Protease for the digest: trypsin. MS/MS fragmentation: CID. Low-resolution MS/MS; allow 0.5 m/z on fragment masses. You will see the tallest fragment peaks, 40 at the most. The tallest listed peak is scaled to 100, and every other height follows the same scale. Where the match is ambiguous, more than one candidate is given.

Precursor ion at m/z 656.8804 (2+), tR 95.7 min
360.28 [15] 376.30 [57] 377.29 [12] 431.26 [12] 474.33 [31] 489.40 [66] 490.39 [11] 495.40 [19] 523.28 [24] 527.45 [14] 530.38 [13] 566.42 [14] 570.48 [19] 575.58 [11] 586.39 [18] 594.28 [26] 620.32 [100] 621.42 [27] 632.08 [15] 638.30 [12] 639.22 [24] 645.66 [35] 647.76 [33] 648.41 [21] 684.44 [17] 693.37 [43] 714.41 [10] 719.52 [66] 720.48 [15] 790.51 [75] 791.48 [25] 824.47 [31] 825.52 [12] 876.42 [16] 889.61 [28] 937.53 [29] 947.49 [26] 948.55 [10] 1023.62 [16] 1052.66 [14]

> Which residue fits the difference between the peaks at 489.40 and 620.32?
The peaks are 130.92 apart, matching methionine (M) with residue mass 131.04.

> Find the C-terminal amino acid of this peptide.
Residue: lysine (K).

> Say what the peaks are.
mz,ion
376.30,y1 +K[TMT6plex]
489.40,y2 +L
620.32,y3 +M
719.52,y4 +V
360.28,y4++
790.51,y5 +A
889.61,y6 +V
1052.66,y7 +Y
575.58,y8++ +P
523.28,b4
594.28,b5 +A
693.37,b6 +V
824.47,b7 +M
937.53,b8 +L
647.76,precursor-H2O++
377.29,y1 iso1
490.39,y2 iso1
621.42,y3 iso1
720.48,y4 iso1
791.48,y5 iso1
825.52,b7 iso1

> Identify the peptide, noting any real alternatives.
  YPYVAVMLK[TMT6plex]	99%

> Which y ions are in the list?
y1, y2, y3, y4, y5, y6, y7 and y8.

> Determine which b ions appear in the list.
b4, b5, b6, b7 and b8.